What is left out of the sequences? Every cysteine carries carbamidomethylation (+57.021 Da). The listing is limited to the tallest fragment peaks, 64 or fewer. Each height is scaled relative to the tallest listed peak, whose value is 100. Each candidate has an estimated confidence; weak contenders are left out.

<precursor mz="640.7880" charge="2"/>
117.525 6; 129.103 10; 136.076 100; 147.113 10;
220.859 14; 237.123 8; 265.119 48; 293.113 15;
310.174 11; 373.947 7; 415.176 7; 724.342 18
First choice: YETYGEDLYK (90%)
Formula: C59H81N11O21
Mass error: +0.5 ppm
Matched intensity: 83%
Bonds covered: 4 of 9
Species: Streptococcus pneumoniae
Assigned peaks: y1-18 = 129.103; imm(Y) = 136.076; y1 = 147.113; a2 = 265.119; b2 = 293.113; y2 = 310.174; y6 = 724.342

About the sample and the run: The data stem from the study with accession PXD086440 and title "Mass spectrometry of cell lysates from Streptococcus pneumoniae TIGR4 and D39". Species in the dataset: Streptococcus pneumoniae TIGR4 and Streptococcus pneumoniae D39. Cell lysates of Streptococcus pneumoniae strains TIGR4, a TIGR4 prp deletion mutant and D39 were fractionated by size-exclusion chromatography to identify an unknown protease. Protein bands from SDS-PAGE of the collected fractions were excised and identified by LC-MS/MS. The sample: strain: TIGR4; genotype: wild type; material: cell lysate; extract: size-exclusion fractions 4-5, >10 kDa, SDS-PAGE band. Digest: trypsin. Acquisition instrument: Q Exactive HF.